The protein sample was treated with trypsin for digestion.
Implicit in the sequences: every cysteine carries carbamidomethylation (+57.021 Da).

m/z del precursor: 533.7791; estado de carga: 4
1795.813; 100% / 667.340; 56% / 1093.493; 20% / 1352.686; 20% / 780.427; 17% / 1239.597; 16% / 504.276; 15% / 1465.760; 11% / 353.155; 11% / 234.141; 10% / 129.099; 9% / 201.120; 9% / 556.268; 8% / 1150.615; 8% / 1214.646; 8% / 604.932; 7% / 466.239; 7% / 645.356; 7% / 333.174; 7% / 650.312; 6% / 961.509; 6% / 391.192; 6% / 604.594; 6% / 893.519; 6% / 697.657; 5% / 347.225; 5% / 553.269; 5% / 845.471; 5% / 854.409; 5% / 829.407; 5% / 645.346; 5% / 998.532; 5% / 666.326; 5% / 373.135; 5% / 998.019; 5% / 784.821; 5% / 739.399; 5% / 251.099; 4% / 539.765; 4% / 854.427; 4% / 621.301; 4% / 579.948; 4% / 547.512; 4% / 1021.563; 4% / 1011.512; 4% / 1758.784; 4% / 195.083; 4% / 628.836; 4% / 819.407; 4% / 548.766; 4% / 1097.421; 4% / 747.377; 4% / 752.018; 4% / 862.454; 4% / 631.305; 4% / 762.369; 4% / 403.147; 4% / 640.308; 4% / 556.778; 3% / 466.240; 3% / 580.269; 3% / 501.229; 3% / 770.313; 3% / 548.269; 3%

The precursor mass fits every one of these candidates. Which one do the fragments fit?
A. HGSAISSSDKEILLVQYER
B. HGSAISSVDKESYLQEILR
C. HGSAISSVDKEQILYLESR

C - HGSAISSVDKEQILYLESR. Matching b and y ions: 5 for A, 9 for B and 17 for C.

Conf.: high
Assignments:
667.34	y5
1352.69	b13
780.43	y6
1239.60	b12
504.28	y4
1465.76	b14
353.16	b4
556.27	b11^2+
1150.62	y9
650.31	y5-17
391.19	y3
893.52	y7
553.27	b6
854.41	b9
998.02	y18^2+
1021.56	y8
862.45	b16-18^2+
640.31	b7
466.24	b5
501.23	int(DKEQ)